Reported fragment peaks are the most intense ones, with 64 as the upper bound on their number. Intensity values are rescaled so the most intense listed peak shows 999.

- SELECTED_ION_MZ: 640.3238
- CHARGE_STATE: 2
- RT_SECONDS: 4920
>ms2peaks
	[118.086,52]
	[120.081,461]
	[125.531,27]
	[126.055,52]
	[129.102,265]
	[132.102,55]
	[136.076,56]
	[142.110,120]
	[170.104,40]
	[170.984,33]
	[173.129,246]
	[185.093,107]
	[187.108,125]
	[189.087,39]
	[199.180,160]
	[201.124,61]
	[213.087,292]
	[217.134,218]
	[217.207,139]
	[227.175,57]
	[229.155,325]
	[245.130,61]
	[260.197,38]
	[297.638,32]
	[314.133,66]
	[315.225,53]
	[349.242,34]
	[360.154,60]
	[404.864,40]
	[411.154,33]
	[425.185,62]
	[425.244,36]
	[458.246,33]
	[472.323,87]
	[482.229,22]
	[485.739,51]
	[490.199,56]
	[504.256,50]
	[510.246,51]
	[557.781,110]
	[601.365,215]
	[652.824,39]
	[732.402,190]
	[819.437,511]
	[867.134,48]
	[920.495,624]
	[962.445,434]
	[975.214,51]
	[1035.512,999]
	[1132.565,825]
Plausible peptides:
1. FPDTSMEAIRL - 0.99
Calculated mass: 1278.6278 Da
Error: +4.1 ppm
Matched intensity: 55%
Observed mass: 1278.633 Da
Fragment ions:
120.08 → F immonium
132.10 → y1
185.09 → PD-CO internal
189.09 → TS internal
213.09 → PD internal
217.13 → a2
245.13 → b2
314.13 → PDT internal
360.15 → b3
472.32 → y4
557.78 → y10-H2O++
601.37 → y5
732.40 → y6
819.44 → y7
1035.51 → y9
1132.57 → y10

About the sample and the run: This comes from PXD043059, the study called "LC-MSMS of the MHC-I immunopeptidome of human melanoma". The material is from Homo sapiens. Conditions of this sample: extract: MHC class I immunoprecipitated peptides. The peptides were analyzed without enzymatic digestion. Analysis was carried out on orbitrap.